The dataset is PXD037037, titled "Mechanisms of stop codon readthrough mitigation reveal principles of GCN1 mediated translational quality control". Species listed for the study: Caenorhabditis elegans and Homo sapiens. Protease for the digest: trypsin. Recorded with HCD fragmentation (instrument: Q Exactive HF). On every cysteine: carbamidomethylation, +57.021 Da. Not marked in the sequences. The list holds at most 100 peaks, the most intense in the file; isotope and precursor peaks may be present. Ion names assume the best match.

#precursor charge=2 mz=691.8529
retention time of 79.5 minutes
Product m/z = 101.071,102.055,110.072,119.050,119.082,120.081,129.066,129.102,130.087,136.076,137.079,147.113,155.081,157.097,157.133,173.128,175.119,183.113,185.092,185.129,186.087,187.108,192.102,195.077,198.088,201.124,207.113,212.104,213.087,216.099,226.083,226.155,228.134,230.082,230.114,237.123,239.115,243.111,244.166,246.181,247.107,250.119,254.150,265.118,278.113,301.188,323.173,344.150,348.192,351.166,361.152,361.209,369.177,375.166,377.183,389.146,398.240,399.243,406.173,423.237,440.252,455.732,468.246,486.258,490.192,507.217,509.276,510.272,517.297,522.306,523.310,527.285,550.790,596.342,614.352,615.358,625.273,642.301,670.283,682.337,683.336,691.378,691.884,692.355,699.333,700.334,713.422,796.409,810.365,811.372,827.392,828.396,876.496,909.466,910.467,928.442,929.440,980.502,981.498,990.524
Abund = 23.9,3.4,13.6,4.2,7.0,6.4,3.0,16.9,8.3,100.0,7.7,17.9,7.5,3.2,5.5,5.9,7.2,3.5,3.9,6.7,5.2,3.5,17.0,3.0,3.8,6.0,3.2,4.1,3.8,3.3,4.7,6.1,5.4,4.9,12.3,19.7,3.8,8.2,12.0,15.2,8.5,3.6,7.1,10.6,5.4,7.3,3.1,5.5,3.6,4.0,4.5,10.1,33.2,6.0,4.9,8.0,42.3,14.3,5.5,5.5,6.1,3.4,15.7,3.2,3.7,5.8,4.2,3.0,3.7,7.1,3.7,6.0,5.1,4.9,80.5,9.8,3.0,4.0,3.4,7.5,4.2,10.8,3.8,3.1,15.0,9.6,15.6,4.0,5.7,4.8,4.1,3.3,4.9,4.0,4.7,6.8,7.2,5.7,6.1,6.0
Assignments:
immonium Q 101.071
y1-H2O+ 129.102
y1-NH3+ 130.087
immonium Y 136.076
immonium Y M+1 137.079
y1+ 147.113
a2+ 237.123
y2+ 246.181
b2-H2O+ 247.107
int. VPG 254.150
b2+ 265.118
y3+ 361.209
int. PGVD 369.177
b3-H2O+ 375.166
int. NYV 377.183
int. QNY 406.173
int. PGVDV 468.246
b4-NH3+ 490.192
b4+ 507.217
y5+ 517.297
y10-H2O++ 550.790
y6-H2O+ 596.342
y6+ 614.352
y6+ M+1 615.358
b5+ 670.283
y7+ 713.422
y9+ 990.524
Suggested sequence: YTQNYVPGVDVK (0.99)
Formula: C63H95N15O20 | Precursor error: +2.5 ppm | Intensity explained: 50% | Backbone bonds with an ion: 9 of 11 | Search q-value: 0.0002 | Protein's organism: Caenorhabditis elegans | Order taken from the database: Y1-T2, G8-V9
Further peaks fit a co-eluting peptide: LATHVCINAYTQGDEPGPK (3+), giving b2+ 185.129, y2+ 244.166, y3+ 301.188, y4+ 398.240, b4+ 423.237, b5+ 522.306, y5+ 527.285, b6+ 682.337, y7+ 699.333, y8+ 827.392, b8+ 909.466, y9+ 928.442, b9+ 980.502